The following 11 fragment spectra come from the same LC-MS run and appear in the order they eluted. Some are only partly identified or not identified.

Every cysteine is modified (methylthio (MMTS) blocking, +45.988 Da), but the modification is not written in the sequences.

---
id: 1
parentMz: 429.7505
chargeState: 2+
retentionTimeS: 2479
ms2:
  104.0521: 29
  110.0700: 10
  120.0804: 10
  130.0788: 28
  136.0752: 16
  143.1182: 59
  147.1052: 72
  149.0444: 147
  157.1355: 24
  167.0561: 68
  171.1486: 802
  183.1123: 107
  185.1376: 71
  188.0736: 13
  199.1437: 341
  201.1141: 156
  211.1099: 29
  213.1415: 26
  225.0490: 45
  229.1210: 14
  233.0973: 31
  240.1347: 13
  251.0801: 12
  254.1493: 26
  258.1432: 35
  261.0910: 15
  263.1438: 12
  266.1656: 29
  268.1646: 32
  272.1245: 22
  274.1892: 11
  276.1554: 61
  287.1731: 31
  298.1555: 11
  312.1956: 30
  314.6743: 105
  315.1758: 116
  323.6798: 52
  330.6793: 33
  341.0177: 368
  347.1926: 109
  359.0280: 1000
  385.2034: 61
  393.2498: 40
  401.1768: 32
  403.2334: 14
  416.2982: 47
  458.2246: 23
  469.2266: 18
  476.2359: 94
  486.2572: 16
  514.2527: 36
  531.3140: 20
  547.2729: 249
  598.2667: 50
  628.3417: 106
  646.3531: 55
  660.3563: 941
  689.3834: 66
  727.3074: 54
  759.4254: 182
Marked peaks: 276.1554 [y2+] | 347.1926 [y3+] | 476.2359 [y4+] | 547.2729 [y5+] | 660.3563 [y6+] | 330.6793 [y6++] | 759.4254 [y7+] | 199.1437 [b2+] | 258.1432 [y2-H2O+] | 458.2246 [y4-H2O+] | 171.1486 [a2+] | 272.1245 [int. AEA]
Best candidate: VVLAEAEK
Confidence in the match: 99%

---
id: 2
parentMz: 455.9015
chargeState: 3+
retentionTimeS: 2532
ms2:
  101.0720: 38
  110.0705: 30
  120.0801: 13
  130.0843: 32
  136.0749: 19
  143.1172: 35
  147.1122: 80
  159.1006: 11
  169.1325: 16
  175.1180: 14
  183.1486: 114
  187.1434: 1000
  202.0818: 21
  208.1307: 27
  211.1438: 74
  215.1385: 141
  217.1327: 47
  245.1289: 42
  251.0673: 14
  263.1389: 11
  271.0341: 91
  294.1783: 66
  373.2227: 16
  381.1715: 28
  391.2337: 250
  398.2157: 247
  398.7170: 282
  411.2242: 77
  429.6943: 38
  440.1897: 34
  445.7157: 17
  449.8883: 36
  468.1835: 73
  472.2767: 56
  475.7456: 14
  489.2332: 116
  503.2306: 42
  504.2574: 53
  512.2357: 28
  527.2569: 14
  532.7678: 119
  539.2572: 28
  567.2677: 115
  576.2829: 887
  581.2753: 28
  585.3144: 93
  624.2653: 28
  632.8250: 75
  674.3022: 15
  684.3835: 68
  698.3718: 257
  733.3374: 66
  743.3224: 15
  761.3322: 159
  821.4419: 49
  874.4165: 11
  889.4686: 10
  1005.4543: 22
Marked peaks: 147.1122 [y1+] | 294.1783 [y2+] | 391.2337 [y3+] | 585.3144 [y5+] | 684.3835 [y6+] | 821.4419 [y7+] | 411.2242 [y7++] | 475.7456 [y8++] | 504.2574 [y9++] | 532.7678 [y10++] | 576.2829 [y11++] | 632.8250 [y12++] | 215.1385 [b2+] | 130.0843 [y1-NH3+] | 373.2227 [y3-H2O+] | 187.1434 [a2+] | 202.0818 [int. SGG] | 217.1327 [int. PF-CO] | 245.1289 [int. PF] | 110.0705 [imm(H)] | 120.0801 [imm(F)]
Best candidate: TLSGGEHVGHPFK
Confidence in the match: 99%

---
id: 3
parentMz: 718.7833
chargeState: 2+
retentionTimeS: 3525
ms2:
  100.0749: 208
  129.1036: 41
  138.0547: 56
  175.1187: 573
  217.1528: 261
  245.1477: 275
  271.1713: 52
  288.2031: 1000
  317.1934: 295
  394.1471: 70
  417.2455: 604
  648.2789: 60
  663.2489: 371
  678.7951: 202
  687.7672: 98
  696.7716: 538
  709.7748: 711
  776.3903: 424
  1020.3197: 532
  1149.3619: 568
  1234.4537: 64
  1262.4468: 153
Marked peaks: -
Best candidate: unidentified

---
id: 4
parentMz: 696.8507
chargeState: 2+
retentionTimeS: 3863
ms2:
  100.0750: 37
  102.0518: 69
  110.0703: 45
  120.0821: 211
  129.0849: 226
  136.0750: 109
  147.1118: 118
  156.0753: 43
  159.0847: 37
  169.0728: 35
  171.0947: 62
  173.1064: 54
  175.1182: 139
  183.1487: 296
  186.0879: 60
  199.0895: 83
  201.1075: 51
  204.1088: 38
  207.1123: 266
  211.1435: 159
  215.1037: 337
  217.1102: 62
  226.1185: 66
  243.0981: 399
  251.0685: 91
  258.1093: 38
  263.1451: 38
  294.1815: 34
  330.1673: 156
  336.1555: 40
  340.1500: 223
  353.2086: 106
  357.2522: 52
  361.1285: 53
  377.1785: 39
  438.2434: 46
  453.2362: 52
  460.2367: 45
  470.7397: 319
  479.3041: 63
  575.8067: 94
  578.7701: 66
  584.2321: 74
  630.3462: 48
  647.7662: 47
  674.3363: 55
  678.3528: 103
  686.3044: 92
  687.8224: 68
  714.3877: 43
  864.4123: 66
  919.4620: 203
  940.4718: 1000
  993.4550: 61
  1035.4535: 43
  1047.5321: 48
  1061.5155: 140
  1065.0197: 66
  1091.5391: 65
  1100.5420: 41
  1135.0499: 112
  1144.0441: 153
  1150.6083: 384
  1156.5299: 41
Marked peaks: 147.1118 [y1+] | 357.2522 [y3+] | 714.3877 [y6+] | 940.4718 [y8+] | 470.7397 [y8++] | 1150.6083 [y10+] | 575.8067 [y10++] | 243.0981 [b2+] | 340.1500 [b3+] | 453.2362 [b4+] | 215.1037 [a2+] | 183.1487 [int. PI-CO] | 211.1435 [int. PI] | 584.2321 [int. PENNE]
Best candidate: (+26.02)-SEPIPENNEPLK
Confidence in the match: 85%

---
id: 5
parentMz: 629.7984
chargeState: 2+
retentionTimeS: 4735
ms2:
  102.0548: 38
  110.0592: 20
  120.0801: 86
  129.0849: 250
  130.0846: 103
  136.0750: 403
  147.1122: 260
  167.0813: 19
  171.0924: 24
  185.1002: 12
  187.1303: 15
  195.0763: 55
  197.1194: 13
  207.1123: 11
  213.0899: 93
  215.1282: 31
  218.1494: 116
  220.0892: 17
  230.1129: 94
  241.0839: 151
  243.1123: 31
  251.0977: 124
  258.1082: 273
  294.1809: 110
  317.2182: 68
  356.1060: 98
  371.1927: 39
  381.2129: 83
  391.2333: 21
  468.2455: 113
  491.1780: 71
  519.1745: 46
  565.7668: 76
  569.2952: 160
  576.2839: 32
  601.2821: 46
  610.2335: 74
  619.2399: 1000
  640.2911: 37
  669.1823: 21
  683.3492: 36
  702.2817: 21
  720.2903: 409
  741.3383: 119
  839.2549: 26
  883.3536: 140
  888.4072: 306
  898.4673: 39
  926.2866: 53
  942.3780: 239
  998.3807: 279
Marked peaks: 147.1122 [y1+] | 218.1494 [y2+] | 317.2182 [y3+] | 640.2911 [y6+] | 741.3383 [y7+] | 888.4072 [y8+] | 565.7668 [y10++] | 258.1082 [b3+] | 371.1927 [b4+] | 942.3780 [b9+] | 130.0846 [y1-NH3+] | 230.1129 [a3+] | 102.0548 [imm(E)] | 120.0801 [imm(F)]
Best candidate: GAEIFTADDVAK with a sodium ion in place of a proton (+21.982 Da) (unlocalised)
Confidence in the match: 90%

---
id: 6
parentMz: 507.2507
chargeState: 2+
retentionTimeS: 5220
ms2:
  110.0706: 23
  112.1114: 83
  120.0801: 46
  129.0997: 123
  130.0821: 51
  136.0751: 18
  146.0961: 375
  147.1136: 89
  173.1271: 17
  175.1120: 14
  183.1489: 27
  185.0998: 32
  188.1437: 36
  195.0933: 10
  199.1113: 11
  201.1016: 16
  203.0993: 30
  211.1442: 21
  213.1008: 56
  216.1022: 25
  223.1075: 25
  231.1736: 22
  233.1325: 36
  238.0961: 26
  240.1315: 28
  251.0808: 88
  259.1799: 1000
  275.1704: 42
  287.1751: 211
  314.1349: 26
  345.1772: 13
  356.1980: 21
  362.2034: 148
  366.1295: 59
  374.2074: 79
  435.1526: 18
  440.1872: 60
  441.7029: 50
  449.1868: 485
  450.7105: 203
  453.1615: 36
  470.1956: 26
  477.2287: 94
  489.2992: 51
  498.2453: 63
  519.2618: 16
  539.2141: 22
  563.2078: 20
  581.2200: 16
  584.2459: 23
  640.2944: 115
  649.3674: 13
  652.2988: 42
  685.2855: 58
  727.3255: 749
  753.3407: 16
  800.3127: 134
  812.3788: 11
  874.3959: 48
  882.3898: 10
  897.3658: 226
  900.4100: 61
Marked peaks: 147.1136 [y1+] | 275.1704 [y2+] | 362.2034 [y3+] | 477.2287 [y4+] | 640.2944 [y5+] | 727.3255 [y6+] | 874.3959 [y7+] | 287.1751 [b2+] | 374.2074 [b3+] | 652.2988 [b5+] | 345.1772 [y3-NH3+] | 356.1980 [b3-H2O+] | 519.2618 [b4-H2O+] | 112.1114 [a1+] | 259.1799 [a2+] | 498.2453 [parent-H2O++] | 366.1295 [int. SYD] | 453.1615 [int. SYDS] | 120.0801 [imm(F)] | 136.0751 [imm(Y)]
Best candidate: (+26.02)-LFSYDSQK
Confidence in the match: 70%

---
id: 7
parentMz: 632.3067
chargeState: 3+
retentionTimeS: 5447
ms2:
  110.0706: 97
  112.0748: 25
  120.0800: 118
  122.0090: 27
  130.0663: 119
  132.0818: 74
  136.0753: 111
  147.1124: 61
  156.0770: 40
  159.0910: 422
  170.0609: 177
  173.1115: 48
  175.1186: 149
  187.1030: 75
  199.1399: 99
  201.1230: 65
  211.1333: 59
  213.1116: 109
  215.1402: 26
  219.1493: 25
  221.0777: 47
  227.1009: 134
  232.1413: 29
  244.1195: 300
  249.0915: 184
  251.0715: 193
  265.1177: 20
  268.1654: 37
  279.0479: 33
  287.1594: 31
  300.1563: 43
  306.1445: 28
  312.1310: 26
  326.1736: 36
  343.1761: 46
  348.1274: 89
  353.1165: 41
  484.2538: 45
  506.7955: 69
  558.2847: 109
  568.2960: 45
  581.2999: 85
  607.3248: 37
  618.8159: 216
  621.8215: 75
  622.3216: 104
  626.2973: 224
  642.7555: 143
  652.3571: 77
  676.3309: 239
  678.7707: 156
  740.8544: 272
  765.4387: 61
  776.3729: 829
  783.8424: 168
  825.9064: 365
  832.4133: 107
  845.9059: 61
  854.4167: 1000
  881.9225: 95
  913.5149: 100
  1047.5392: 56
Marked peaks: 175.1186 [y1+] | 832.4133 [y6+] | 568.2960 [y8++] | 618.8159 [y9++] | 676.3309 [y10++] | 740.8544 [y11++] | 776.3729 [y12++] | 825.9064 [y13++] | 854.4167 [y14++] | 343.1761 [b3+] | 845.9059 [y14-NH3++] | 626.2973 [parent-NH3+++] | 300.1563 [int. VAE] | 110.0706 [imm(H)] | 120.0800 [imm(F)] | 136.0753 [imm(Y)] | 159.0910 [imm(W)]
Best candidate: WGVAEDTFRPPYYHR with an M+1 precursor
Confidence in the match: 99%

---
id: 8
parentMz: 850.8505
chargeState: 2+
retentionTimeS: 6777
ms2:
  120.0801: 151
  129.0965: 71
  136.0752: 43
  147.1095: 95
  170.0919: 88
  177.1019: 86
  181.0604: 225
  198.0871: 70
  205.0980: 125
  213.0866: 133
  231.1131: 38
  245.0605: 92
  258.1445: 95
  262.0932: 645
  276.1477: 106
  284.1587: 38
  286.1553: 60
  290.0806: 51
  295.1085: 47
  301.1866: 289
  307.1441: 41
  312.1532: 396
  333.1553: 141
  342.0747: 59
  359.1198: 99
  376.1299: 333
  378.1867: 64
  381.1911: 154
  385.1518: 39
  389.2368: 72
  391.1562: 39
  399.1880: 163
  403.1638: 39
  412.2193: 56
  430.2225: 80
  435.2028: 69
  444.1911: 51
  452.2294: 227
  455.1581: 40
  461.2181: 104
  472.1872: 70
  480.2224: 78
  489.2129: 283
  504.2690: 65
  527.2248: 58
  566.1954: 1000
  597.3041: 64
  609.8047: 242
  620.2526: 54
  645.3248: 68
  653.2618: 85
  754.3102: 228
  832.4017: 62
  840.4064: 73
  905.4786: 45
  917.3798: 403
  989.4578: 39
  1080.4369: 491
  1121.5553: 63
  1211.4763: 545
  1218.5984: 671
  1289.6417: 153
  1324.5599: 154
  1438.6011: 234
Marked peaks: 389.2368 [y3+] | 504.2690 [y4+] | 653.2618 [y5+] | 754.3102 [y6+] | 917.3798 [y7+] | 1080.4369 [y8+] | 1211.4763 [y9+] | 1324.5599 [y10+] | 1438.6011 [y11+] | 376.1299 [b3+] | 489.2129 [b4+] | 620.2526 [b5+] | 258.1445 [y2-H2O+] | 198.0871 [b2-CH4SO+] | 245.0605 [b2-NH3+] | 472.1872 [b4-NH3+] | 461.2181 [a4+] | 136.0752 [imm(Y)]
Best candidate: NM(+15.99)NLMYYTCDIEK with an M+1 precursor
Confidence in the match: 99%

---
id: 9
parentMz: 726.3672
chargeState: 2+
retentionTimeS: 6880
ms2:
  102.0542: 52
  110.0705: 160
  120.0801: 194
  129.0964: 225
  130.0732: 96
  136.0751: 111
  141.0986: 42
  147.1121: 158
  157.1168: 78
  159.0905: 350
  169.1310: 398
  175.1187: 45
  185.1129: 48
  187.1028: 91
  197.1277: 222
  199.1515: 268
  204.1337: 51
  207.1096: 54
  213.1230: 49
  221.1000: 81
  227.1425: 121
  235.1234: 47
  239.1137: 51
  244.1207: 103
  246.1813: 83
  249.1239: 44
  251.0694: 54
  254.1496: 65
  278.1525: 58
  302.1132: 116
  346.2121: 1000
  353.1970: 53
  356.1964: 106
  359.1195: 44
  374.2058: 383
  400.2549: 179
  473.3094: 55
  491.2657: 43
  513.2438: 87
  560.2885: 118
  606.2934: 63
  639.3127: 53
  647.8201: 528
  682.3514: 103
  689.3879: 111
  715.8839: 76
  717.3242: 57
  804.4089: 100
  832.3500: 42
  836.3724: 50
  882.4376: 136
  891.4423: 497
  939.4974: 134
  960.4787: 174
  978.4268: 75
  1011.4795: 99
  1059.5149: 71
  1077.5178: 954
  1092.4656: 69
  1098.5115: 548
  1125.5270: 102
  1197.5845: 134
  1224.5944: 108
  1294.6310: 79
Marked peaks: 147.1121 [y1+] | 278.1525 [y2+] | 491.2657 [y4+] | 606.2934 [y5+] | 882.4376 [y7+] | 1011.4795 [y8+] | 1098.5115 [y9+] | 1197.5845 [y10+] | 1294.6310 [y11+] | 647.8201 [y11++] | 254.1496 [b3+] | 639.3127 [y11-NH3++] | 102.0542 [imm(E)] | 136.0751 [imm(Y)]
Best candidate: GVPVSEYLDNVMK with an M+1 precursor
Confidence in the match: 99%

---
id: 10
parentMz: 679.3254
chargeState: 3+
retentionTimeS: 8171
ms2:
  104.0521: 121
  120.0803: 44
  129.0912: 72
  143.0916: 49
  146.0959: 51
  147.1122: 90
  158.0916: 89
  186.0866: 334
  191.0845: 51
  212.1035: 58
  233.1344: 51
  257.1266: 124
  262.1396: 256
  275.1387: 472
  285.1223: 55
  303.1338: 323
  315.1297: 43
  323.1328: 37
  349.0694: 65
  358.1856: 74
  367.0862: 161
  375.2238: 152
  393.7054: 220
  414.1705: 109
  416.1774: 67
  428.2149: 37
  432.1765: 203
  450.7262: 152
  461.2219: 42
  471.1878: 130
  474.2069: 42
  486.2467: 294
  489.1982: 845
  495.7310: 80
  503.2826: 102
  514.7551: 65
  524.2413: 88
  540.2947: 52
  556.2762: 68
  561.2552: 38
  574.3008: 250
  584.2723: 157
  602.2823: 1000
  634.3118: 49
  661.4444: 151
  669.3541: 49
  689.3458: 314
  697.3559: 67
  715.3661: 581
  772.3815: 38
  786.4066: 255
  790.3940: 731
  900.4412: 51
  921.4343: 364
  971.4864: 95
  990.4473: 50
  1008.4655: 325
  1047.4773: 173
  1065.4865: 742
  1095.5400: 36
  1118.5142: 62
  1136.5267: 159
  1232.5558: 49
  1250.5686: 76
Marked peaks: 147.1122 [y1+] | 262.1396 [y2+] | 375.2238 [y3+] | 503.2826 [y4+] | 689.3458 [y6+] | 790.3940 [y7+] | 921.4343 [y8+] | 461.2219 [y8++] | 1008.4655 [y9+] | 1065.4865 [y10+] | 1136.5267 [y11+] | 1250.5686 [y12+] | 303.1338 [b2+] | 432.1765 [b3+] | 489.1982 [b4+] | 602.2823 [b5+] | 715.3661 [b6+] | 786.4066 [b7+] | 900.4412 [b8+] | 971.4864 [b9+] | 772.3815 [y7-H2O+] | 990.4473 [y9-H2O+] | 495.7310 [y9-H2O++] | 1047.4773 [y10-H2O+] | 524.2413 [y10-H2O++] | 1118.5142 [y11-H2O+] | 1232.5558 [y12-H2O+] | 285.1223 [b2-H2O+] | 414.1705 [b3-H2O+] | 471.1878 [b4-H2O+] | 584.2723 [b5-H2O+] | 697.3559 [b6-H2O+] | 275.1387 [a2+] | 158.0916 [int. AN-CO] | 186.0866 [int. AN] | 257.1266 [int. ANA] | 315.1297 [int. DAQ] | 416.1774 [int. TDAQ] | 428.2149 [int. DAQI] | 104.0521 [imm(M)] | 120.0803 [imm(F)]
Best candidate: (+26.02)-EFEGLLANAGSMTDAQIDK
Confidence in the match: 85%

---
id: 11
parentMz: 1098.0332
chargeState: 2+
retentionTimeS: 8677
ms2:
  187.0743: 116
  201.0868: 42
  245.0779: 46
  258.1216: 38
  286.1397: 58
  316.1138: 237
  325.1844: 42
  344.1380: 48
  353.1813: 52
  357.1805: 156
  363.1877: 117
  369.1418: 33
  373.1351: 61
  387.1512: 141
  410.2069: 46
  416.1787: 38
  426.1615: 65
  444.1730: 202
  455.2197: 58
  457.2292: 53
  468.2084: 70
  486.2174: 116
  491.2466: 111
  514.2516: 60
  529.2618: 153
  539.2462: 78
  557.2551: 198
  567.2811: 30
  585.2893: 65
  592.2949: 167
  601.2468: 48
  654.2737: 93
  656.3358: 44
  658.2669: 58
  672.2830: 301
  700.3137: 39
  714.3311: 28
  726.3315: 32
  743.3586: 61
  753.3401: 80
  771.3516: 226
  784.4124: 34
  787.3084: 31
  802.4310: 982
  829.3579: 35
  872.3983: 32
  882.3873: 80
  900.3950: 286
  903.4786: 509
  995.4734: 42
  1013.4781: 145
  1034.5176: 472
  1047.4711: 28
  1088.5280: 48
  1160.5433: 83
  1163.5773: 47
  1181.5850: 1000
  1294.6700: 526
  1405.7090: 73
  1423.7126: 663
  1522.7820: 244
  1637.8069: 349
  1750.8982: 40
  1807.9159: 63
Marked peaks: 363.1877 [y3+] | 491.2466 [y4+] | 592.2949 [y5+] | 802.4310 [y7+] | 903.4786 [y8+] | 1034.5176 [y9+] | 1181.5850 [y10+] | 1294.6700 [y11+] | 1423.7126 [y12+] | 1522.7820 [y13+] | 1637.8069 [y14+] | 1750.8982 [y15+] | 1807.9159 [y16+] | 316.1138 [b3+] | 387.1512 [b4+] | 444.1730 [b5+] | 557.2551 [b6+] | 672.2830 [b7+] | 771.3516 [b8+] | 900.3950 [b9+] | 1013.4781 [b10+] | 1160.5433 [b11+] | 784.4124 [y7-H2O+] | 1163.5773 [y10-H2O+] | 1405.7090 [y12-H2O+] | 369.1418 [b4-H2O+] | 426.1615 [b5-H2O+] | 539.2462 [b6-H2O+] | 654.2737 [b7-H2O+] | 753.3401 [b8-H2O+] | 882.3873 [b9-H2O+] | 995.4734 [b10-H2O+] | 416.1787 [a5+] | 529.2618 [a6+] | 743.3586 [a8+] | 872.3983 [a9+] | 1088.5280 [parent-H2O++] | 201.0868 [int. EA] | 245.0779 [int. DE] | 286.1397 [int. GLD] | 373.1351 [int. DEAG] | 457.2292 [int. LDVE]
Best candidate: ADEAGLDVEIFMTPLTQSEK with an M+1 precursor
Confidence in the match: 99%

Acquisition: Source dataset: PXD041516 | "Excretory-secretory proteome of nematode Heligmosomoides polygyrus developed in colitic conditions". The sample comes from Heligmosomoides polygyrus bakeri. Sample conditions: material: excretory-secretory products; time: L4 stage (6 days post infection). Peptides were generated by digestion with trypsin. These spectra were measured on LTQ Orbitrap Elite.